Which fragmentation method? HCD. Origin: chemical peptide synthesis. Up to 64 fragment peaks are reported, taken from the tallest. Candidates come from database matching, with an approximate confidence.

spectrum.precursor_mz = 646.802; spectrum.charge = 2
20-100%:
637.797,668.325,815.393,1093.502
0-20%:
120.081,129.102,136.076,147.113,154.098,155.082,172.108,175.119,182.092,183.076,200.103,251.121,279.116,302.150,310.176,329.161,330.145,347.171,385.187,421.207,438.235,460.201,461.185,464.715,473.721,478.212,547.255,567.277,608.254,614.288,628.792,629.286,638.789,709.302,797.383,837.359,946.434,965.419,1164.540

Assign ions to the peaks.
  147.113 y1
  310.176 y2
  438.235 y3
  567.277 y4
  668.325 y5
  815.393 y6
  946.434 y7
  473.721 y7(2+)
  1093.502 y8
  547.255 y8(2+)
  1164.540 y9
  200.103 b2
  347.171 b3
  478.212 b4
  129.102 y1-H2O
  421.207 y3-NH3
  797.383 y6-H2O
  464.715 y7-H2O(2+)
  182.092 b2-H2O
  183.076 b2-NH3
  329.161 b3-H2O
  330.145 b3-NH3
  460.201 b4-H2O
  461.185 b4-NH3
  608.254 b5-NH3
  709.302 b6-NH3
  837.359 b7-H2O
  965.419 b8-H2O
  172.108 a2
  637.797 p-H2O(2+)
  251.121 int(FM-CO)
  279.116 int(FM)
  120.081 immonium F
  136.076 immonium Y

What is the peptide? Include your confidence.
QAFMFTEQYK - 0.99

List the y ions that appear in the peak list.
y1, y2, y3, y4, y5, y6, y7, y8 and y9.

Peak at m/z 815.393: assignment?
m/z 815.393 = y6; the last 6 residues (FTEQYK), charge 1+.

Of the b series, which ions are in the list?
b2, b3 and b4.